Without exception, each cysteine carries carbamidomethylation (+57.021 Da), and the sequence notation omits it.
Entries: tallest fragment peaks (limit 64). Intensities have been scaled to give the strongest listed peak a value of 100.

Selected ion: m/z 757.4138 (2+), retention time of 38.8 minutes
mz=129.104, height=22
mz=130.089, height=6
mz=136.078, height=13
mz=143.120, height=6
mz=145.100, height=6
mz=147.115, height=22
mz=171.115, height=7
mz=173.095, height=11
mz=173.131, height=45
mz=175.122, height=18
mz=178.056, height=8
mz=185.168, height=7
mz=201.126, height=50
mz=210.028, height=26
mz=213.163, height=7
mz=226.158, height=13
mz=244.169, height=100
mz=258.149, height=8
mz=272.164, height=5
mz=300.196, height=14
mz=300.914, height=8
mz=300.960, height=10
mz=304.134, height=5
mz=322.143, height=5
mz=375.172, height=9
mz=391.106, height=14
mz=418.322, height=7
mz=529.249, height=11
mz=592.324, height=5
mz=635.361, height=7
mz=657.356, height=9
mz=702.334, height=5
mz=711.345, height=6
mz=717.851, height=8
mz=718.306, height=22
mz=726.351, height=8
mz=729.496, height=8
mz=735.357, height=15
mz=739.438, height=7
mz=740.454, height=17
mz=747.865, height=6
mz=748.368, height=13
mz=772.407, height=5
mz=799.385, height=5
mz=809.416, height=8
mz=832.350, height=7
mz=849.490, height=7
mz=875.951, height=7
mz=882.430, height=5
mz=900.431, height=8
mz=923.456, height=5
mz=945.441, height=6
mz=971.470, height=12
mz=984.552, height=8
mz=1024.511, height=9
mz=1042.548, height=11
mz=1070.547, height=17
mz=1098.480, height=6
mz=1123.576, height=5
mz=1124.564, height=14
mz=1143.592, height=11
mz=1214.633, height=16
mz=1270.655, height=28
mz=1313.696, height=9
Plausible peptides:
1) TVVATGNVHYLDPK (confidence 0.99)
Modified residues: none; Formula: C68H108N18O21; Precursor mass error: +12.8 ppm; Protein: DNA polymerase III PolC-type (polC, A0A1D2JQL0); Residues: 732-745; Precursor neutral mass: 1512.813 Da; Residues the ladder does not order: T1-V2, T5-V8, H9-Y10, L11-D12
Peak assignments: y2 244.169, b2 201.126, a2 173.131, b12 1270.655, y1-H2O 129.104, y1 147.115, y11 1214.633, b3 300.196, y2-H2O 226.158, Imm-Y 136.078, y10 1143.592, b10 1042.548, internal-AT 173.095, internal-HYLD 529.249, y12^2 657.356, y12 1313.696, internal-VA 171.115, y1-NH3 130.089, internal-VA-CO 143.120, internal-AT-CO 145.100, y6 772.407, internal-VAT 272.164

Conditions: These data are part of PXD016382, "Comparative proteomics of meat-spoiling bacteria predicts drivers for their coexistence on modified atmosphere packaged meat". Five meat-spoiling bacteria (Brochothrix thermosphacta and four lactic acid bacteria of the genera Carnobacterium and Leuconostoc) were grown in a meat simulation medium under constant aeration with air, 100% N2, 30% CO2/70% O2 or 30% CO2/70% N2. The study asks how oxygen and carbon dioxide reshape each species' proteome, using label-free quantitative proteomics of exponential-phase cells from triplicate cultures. Sample conditions: material: bacterial cells; medium: meat simulation medium; time: exponential growth phase. Digestion was done with trypsin. Instrument and fragmentation method: Q Exactive HF-X, HCD.